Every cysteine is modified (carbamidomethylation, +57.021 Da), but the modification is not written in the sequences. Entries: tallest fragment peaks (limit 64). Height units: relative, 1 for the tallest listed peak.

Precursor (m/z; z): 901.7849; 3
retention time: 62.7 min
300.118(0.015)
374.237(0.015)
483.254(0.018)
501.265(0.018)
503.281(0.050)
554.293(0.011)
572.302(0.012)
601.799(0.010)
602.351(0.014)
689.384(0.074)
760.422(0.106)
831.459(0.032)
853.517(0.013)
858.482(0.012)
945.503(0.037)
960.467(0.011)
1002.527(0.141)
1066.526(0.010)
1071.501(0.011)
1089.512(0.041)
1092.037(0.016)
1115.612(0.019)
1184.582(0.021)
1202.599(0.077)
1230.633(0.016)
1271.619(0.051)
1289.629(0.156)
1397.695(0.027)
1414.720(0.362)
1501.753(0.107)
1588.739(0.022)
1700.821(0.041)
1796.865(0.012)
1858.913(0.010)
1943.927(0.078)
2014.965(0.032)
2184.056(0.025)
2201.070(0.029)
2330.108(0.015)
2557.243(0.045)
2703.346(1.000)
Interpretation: ATGASIASSVDELSPSDLGNAASVEQVK
How sure: 0.99
Competing matches: none close
PTMs: none | Error: +3.0 ppm | Intensity explained: 96% | Measured neutral mass: 2702.333 Da | Stretches of unproven order: A1-I6, S8-V10, P15-S16, Q26-V27
Annotated peaks: int PSD (300.118), y3 (374.237), b6-H2O (483.254), b6 (501.265), y4 (503.281), b7-H2O (554.293), b7 (572.302), y5 (602.351), y6 (689.384), y7 (760.422), y8 (831.459), y9 (945.503), b11 (960.467), y10 (1002.527), y21^2 (1066.526), b12-H2O (1071.501), b12 (1089.512), y11 (1115.612), b13-H2O (1184.582), b13 (1202.599), y12 (1230.633), b14-H2O (1271.619), b14 (1289.629), y14-NH3 (1397.695), y14 (1414.720), y15 (1501.753), b17 (1588.739), y18 (1858.913), b21 (1943.927), b22 (2014.965), b24-NH3 (2184.056), b24 (2201.070), b25 (2330.108), b27 (2557.243), parent (2703.346)

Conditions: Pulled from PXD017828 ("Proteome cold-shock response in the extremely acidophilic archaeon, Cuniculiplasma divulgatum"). organism=Cuniculiplasma divulgatum. The study asks how the acidophilic archaeon Cuniculiplasma divulgatum responds to a short cold shock. Triplicate exponential cultures grown at 37 °C were split; one half was placed at 0 °C for 3 h while the other half stayed at 37 °C, and intracellular proteomes were compared by label-free quantification. Cells bead-beaten in ammonium bicarbonate with protease inhibitors; RapiGest denaturation, DTT/iodoacetamide, overnight trypsin digestion; glycophosphorylase B standard spiked; nanoACQUITY UPLC with SYNAPT G2-Si label-free quantification. Sample details: strain: S5 (JCM 30642T); material: cells; medium: modified DSMZ medium 88. Protease used: trypsin.